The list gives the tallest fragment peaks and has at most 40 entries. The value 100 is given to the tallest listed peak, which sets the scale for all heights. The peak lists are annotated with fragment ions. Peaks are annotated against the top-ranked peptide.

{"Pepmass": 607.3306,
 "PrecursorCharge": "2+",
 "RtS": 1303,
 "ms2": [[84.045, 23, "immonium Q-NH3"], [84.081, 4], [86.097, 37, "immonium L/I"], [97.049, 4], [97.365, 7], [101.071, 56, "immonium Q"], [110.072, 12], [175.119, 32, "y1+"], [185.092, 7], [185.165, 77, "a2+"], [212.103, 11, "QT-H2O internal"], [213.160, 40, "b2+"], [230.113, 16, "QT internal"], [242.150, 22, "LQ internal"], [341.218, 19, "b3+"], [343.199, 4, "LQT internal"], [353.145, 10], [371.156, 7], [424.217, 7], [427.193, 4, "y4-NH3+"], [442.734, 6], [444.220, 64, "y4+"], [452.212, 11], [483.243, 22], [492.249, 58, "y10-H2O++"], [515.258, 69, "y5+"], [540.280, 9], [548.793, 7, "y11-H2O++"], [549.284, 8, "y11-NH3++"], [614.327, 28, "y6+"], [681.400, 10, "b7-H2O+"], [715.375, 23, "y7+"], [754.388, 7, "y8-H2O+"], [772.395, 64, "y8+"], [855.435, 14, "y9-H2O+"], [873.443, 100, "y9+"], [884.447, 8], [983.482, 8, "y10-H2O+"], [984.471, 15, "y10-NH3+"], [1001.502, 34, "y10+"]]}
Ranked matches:
1) VLQTGTVAPGDR 99%
Modifications: none
Chemical formula: C51H88N16O18
Monoisotopic mass: 1212.6463 Da
Intensity explained: 88%
Backbone bonds with an ion: 8 of 11
Protein match: MOSC domain containing protein (Pden_1436, A1B1Z3)
Measured neutral mass: 1212.647 Da

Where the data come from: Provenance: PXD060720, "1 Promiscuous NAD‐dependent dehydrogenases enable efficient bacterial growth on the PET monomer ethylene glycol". Origin (species): Paracoccus denitrificans SD1. Sample conditions: material: cells. Proteins were digested with trypsin. Mass spectrometer: Orbitrap Exploris 480. Fragmentation method: HCD.